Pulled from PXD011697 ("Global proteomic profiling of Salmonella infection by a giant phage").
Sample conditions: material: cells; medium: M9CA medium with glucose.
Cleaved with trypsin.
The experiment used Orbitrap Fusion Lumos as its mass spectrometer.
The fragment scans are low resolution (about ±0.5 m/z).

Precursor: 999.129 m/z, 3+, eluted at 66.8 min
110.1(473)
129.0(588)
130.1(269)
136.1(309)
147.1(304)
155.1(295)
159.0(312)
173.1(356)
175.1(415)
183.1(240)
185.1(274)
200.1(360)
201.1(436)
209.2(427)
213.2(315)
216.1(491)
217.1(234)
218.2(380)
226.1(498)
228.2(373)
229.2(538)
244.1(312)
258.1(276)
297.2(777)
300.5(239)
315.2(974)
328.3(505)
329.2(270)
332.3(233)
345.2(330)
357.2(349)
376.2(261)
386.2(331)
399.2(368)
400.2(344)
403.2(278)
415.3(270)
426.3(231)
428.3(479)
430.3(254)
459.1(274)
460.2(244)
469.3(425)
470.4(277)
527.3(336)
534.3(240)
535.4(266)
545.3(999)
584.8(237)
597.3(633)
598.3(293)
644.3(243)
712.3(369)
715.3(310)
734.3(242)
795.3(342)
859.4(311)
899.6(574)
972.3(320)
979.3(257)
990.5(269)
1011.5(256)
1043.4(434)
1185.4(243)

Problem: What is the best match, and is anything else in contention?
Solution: VTNLSEQYQEM[+15.9949]KDDLAAALM[+15.9949]DGHQQK (99%)

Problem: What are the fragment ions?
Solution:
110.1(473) immonium H
129.0(588) ?
130.1(269) ?
136.1(309) immonium Y
147.1(304) y(1)
155.1(295) ?
159.0(312) ?
173.1(356) a(2)
175.1(415) ?
183.1(240) b(2)-H2O
185.1(274) ?
200.1(360) ?
201.1(436) b(2)
209.2(427) ?
213.2(315) ?
216.1(491) ?
217.1(234) ?
218.2(380) ?
226.1(498) ?
228.2(373) ?
229.2(538) ?
244.1(312) ?
258.1(276) y(2)-NH3 or b(5) 2+
297.2(777) ?
300.5(239) ?
315.2(974) b(3)
328.3(505) ?
329.2(270) ?
332.3(233) ?
345.2(330) ?
357.2(349) ?
376.2(261) ?
386.2(331) ?
399.2(368) ?
400.2(344) ?
403.2(278) y(3)
415.3(270) ?
426.3(231) ?
428.3(479) b(4)
430.3(254) y(7) 2+
459.1(274) ?
460.2(244) ?
469.3(425) ?
470.4(277) ?
527.3(336) ?
534.3(240) ?
535.4(266) ?
545.3(999) ?
584.8(237) ?
597.3(633) y(5)
598.3(293) y(5) isotope
644.3(243) b(6)
712.3(369) y(6)
715.3(310) ?
734.3(242) b(12) 2+
795.3(342) ?
859.4(311) y(7)
899.6(574) ?
972.3(320) ?
979.3(257) ?
990.5(269) ?
1011.5(256) ?
1043.4(434) y(9)
1185.4(243) y(11)